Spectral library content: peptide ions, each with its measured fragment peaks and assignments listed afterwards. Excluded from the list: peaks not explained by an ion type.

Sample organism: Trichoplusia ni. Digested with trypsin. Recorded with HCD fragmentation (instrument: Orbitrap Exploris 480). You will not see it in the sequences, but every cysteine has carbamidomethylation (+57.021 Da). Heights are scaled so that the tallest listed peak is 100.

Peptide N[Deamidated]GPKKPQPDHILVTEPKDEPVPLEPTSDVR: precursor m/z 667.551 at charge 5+
171.114, 5 (internal PT-28); 175.120, 6 (y1);
183.150, 26 (internal PL-28); 199.109, 4 (internal PT);
211.145, 25 (internal PL); 226.156, 9 (internal PK);
274.189, 42 (y2); 337.679, 41 (y6^2);
340.189, 26 (internal PLE); 401.170, 8 (internal PTSD);
476.248, 12 (y4); 507.270, 10 (y9^2);
526.303, 4 (b5); 550.781, 17 (b10^2);
567.283, 5 (internal PKDEP); 577.298, 18 (y5);
598.815, 4 (b11-17^2); 607.324, 30 (b11^2);
654.861, 4 (b12-18^2); 656.342, 4 (y6-18);
663.867, 24 (b12^2); 674.352, 100 (y6);
709.041, 15 (b19^3); 713.402, 17 (b13^2);
741.393, 22 (b20^3); 754.921, 4 (b14-18^2);
763.926, 5 (b14^2); 774.414, 34 (b21^3);
785.382, 8 (y7-18); 803.394, 24 (y7);
819.442, 11 (b15-18^2); 828.447, 28 (b15^2);
916.482, 8 (y8); 941.024, 4 (b17^2);
963.499, 4 (b9); 995.518, 4 (y9-18);
1013.532, 12 (y9); 1063.061, 4 (b19^2);
1063.554, 6 (b19^2 iso1); 1108.600, 5 (y20-18^2);
1161.127, 4 (b21^2)
Chance of being right: 95%

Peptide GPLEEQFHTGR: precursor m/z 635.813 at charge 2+
127.087, 68 (a2); 155.083, 100 (b2);
175.120, 9 (y1); 183.150, 12 (internal PL-28);
211.145, 5 (internal PL); 215.141, 3 (internal LE-28);
232.142, 16 (y2); 240.172, 13 (a3);
243.135, 4 (internal LE); 250.157, 9 (b3-18);
268.167, 23 (b3); 333.190, 27 (y3);
340.189, 6 (internal PLE); 369.215, 8 (a4);
379.199, 4 (b4-18); 397.210, 12 (b4);
428.709, 3 (y7-18^2); 437.714, 3 (y7^2);
452.240, 3 (y4-18); 453.220, 3 (y4-17);
469.232, 4 (internal PLEE); 470.250, 39 (y4);
493.231, 8 (y8-18^2); 502.236, 10 (y8^2);
508.240, 4 (b5-18); 526.255, 4 (b5);
558.779, 4 (y9^2); 598.301, 5 (y10-18^2);
600.296, 2 (y5-17); 607.306, 13 (y10^2);
617.319, 43 (y5); 626.811, 9 (precursor-18^2);
654.317, 3 (b6); 727.370, 5 (y6-18);
728.353, 9 (y6-17); 745.379, 45 (y6);
856.412, 9 (y7-18); 857.402, 7 (y7-17);
874.422, 77 (y7); 910.451, 3 (a8);
938.444, 6 (b8); 985.454, 14 (y8-18);
986.445, 9 (y8-17); 1003.466, 87 (y8);
1039.489, 2 (b9); 1098.535, 4 (y9-18);
1116.550, 51 (y9)
Chance of being right: 99%

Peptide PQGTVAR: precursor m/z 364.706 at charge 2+
158.094, 5 (y1-17); 175.120, 17 (y1);
198.125, 17 (a2); 226.120, 22 (b2);
229.131, 8 (y2-17); 240.136, 4 (internal GTV-18);
246.158, 11 (y2); 258.146, 3 (internal GTV);
283.142, 2 (b3); 307.176, 14 (y6-18^2);
345.228, 7 (y3); 356.195, 14 (precursor-17^2);
386.206, 8 (internal QGTV); 446.276, 5 (y4);
485.288, 4 (y5-18); 486.270, 3 (y5-17);
503.296, 100 (y5); 613.348, 9 (y6-18);
614.329, 41 (y6-17); 631.356, 90 (y6)
Chance of being right: 99%

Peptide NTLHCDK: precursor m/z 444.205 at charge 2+
129.103, 44 (y1-18); 130.087, 21 (y1-17);
147.114, 20 (y1); 188.104, 41 (a2);
198.089, 15 (b2-18); 199.073, 6 (b2-17);
216.099, 31 (b2); 251.152, 13 (internal LH);
262.142, 7 (y2); 276.066, 9 (internal CD);
280.120, 22 (y4^2); 298.098, 22 (internal HC);
311.175, 6 (b3-18); 336.662, 6 (y5^2);
378.182, 4 (y6-18^2); 387.187, 13 (y6^2);
404.162, 7 (y3-18); 411.183, 9 (internal LHC);
413.126, 17 (internal HCD); 422.173, 71 (y3);
435.204, 8 (precursor-18^2); 435.695, 6 (precursor-17^2);
526.213, 6 (internal LHCD); 541.223, 10 (y4-18);
559.233, 100 (y4); 672.320, 41 (y5);
773.366, 16 (y6)
Chance of being right: 99%

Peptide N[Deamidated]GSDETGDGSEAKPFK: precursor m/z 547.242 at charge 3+
129.103, 50 (y1-18); 130.087, 17 (y1-17);
131.082, 7 (internal TG-28); 145.062, 69 (a2);
147.114, 33 (y1); 159.078, 12 (internal TG);
173.057, 71 (b2); 175.072, 14 (internal SD-28);
185.057, 7 (internal SD-18); 199.073, 9 (internal SE-18);
200.141, 11 (internal AK); 203.067, 26 (internal SD);
217.083, 22 (internal SE); 217.135, 10 (internal PF-28);
232.094, 11 (a3); 242.079, 23 (b3-18);
245.078, 25 (internal DE); 245.130, 11 (internal PF);
260.089, 18 (b3); 274.105, 14 (internal TGD);
294.183, 19 (y2); 332.111, 8 (internal SDE);
345.142, 7 (internal GSEA); 357.106, 19 (b4-18);
373.226, 8 (y3-18); 375.117, 11 (b4);
391.236, 100 (y3); 403.727, 7 (y7^2);
423.233, 7 (y8-18^2); 432.237, 30 (y8^2);
489.751, 15 (y9^2); 509.256, 9 (y10-18^2);
518.262, 34 (y10^2); 519.333, 18 (y4);
559.781, 11 (y11-18^2); 568.787, 45 (y11^2);
590.370, 31 (y5); 624.303, 24 (y12-18^2);
633.309, 9 (y12^2); 644.221, 7 (b7-18);
690.823, 13 (y13^2); 701.403, 7 (y6-18);
719.414, 26 (y6); 734.338, 7 (y14^2);
762.849, 7 (y15^2); 806.445, 20 (y7);
863.468, 38 (y8); 978.496, 22 (y9);
1035.517, 42 (y10); 1136.570, 16 (y11)
Chance of being right: 99%